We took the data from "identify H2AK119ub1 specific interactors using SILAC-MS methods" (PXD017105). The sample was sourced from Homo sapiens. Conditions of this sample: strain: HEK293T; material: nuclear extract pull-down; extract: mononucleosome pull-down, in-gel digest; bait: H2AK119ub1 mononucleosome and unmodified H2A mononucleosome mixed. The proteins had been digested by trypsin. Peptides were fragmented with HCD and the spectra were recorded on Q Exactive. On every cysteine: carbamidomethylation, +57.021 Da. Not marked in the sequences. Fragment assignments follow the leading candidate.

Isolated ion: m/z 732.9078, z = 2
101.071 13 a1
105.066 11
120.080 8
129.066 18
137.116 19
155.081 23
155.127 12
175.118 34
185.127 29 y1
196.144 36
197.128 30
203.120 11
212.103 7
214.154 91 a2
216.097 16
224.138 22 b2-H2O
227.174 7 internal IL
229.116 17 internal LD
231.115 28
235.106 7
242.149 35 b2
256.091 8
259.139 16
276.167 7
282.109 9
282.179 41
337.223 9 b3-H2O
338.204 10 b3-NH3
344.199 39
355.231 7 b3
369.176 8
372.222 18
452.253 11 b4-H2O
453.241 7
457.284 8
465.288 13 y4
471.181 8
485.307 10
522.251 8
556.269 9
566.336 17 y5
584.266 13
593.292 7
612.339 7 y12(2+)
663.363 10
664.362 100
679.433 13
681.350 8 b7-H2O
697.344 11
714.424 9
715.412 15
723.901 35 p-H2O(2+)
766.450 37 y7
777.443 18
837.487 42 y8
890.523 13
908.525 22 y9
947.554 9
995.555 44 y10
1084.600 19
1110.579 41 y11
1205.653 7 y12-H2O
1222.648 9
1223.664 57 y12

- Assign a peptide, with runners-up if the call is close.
  1. QILDSAASLTGSK[Label:13C(6)15N(2)]R[Label:13C(6)15N(4)], 99%

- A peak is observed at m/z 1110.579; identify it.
  Ion: y11. m/z: 1110.579. Corresponds to the last 11 residues (DSAASLTGSKR), charge 1+.

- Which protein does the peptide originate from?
  Proliferation marker protein Ki-67 (MKI67, P46013), residues 1682 to 1695.

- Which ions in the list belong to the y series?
  y1, y4, y5, y7, y8, y9, y10, y11 and y12.

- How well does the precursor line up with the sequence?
  By calculation the m/z is 732.9104, which means an error of -3.6 ppm.